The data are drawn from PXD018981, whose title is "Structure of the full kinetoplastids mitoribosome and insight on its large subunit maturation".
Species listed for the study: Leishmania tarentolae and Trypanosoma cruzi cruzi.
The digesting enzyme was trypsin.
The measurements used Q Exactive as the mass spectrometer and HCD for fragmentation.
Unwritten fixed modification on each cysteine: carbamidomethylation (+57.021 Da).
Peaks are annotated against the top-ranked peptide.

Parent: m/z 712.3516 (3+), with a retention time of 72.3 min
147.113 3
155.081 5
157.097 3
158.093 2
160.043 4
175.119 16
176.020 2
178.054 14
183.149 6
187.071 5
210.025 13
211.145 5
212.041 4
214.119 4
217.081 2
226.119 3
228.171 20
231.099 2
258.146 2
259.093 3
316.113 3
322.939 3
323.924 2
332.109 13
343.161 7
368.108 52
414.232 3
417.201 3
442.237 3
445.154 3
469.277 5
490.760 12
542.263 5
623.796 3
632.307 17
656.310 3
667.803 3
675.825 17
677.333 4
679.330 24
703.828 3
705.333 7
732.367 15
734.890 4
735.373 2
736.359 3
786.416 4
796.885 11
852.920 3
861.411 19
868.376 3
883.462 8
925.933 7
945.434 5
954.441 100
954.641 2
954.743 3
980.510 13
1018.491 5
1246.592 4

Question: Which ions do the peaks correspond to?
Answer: 155.081 -> PG internal; 158.093 -> y1-NH3; 175.119 -> y1; 187.071 -> GE internal; 211.145 -> b2-NH3; 228.171 -> b2; 231.099 -> EE-CO internal; 259.093 -> EE internal; 316.113 -> GEE internal; 414.232 -> b4; 445.154 -> GEEE internal; 623.796 -> y10-NH3 2+; 632.307 -> y10 2+; 675.825 -> y11 2+; 679.330 -> y17 3+; 732.367 -> y12 2+; 736.359 -> y5-NH3; 796.885 -> y13 2+; 861.411 -> y14 2+; 925.933 -> y15 2+; 945.434 -> y16-H2O 2+; 954.441 -> y16 2+; 1018.491 -> y17 2+; 1246.592 -> y10-NH3

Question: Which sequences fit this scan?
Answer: VKGEEELSPGPCVYVCRR, firm